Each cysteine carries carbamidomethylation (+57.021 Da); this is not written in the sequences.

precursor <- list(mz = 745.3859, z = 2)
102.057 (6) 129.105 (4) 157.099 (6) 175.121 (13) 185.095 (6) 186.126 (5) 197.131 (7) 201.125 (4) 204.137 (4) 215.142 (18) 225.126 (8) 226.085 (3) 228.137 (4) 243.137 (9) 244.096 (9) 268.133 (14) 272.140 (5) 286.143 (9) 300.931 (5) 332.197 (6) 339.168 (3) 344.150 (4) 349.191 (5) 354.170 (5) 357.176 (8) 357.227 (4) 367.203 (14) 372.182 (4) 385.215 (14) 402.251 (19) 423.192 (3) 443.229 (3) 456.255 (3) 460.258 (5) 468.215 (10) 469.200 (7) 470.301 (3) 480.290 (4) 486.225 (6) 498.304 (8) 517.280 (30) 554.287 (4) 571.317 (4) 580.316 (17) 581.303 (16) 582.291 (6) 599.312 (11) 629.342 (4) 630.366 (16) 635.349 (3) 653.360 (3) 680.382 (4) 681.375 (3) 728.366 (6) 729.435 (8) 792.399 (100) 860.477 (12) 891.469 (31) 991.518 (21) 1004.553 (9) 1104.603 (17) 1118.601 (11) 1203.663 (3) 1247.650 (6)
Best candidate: ELENLVPDYLER (confidence 0.90)
Chemical formula: C66H104N16O23
Calculated monoisotopic mass: 1488.7460 Da
Explained intensity: 52%
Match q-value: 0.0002
Source protein: Arginine deiminase (arcA, A0AAW8RAT9)
Location: 27-38
Order taken from the database: E1-L2, P7-D8, Y9-E11
Assigned peaks:
- y1, 175.121
- y4, 580.316
- y6, 792.399
- y7, 891.469
- y8, 1004.553
- y9, 1118.601
- y10, 1247.650
- b2, 243.137
- b3, 372.182
- b4, 486.225
- b5, 599.312
- b2-H2O, 225.126
- b3-H2O, 354.170
- b4-H2O, 468.215
- b4-NH3, 469.200
- b5-H2O, 581.303
- b5-NH3, 582.291
- a1, 102.057
- a2, 215.142
- a5, 571.317
- internal-VP, 197.131
- internal-EN-H2O, 226.085
- internal-NL, 228.137
- internal-EN, 244.096
- internal-ENLV, 456.255

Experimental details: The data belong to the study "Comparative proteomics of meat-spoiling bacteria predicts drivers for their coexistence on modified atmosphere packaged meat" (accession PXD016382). Sample conditions: material: bacterial cells; medium: meat simulation medium; time: exponential growth phase. For digestion, trypsin was used. The mass spectrometer used was Q Exactive HF-X, with HCD as the fragmentation method.